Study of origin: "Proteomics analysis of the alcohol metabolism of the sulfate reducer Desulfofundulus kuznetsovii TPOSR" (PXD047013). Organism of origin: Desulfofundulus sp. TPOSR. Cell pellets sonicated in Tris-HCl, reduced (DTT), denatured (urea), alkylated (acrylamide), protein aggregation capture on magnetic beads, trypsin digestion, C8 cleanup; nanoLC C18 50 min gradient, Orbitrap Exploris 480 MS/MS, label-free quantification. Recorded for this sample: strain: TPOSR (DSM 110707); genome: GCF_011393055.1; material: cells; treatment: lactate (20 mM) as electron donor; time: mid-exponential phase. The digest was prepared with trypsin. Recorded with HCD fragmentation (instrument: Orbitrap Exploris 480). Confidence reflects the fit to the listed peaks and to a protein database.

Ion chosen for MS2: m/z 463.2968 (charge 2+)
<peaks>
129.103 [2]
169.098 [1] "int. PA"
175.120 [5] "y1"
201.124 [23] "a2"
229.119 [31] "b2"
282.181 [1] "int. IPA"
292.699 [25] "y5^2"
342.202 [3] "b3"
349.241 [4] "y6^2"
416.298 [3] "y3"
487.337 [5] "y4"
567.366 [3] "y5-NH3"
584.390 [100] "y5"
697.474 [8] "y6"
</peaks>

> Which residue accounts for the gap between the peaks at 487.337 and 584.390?
The spacing of 97.053 matches proline (P), whose residue mass is 97.053.

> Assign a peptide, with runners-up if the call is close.
DLIPALKR (99%)

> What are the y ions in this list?
y1, y3, y4, y5 and y6.

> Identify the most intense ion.
Peak at m/z 584.390, assigned y5: the last 5 residues (PALKR), charge 1+.

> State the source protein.
ATP phosphoribosyltransferase (hisG, A0A1M6IHE6, Desulfofundulus thermosubterraneus), residues 266 to 273.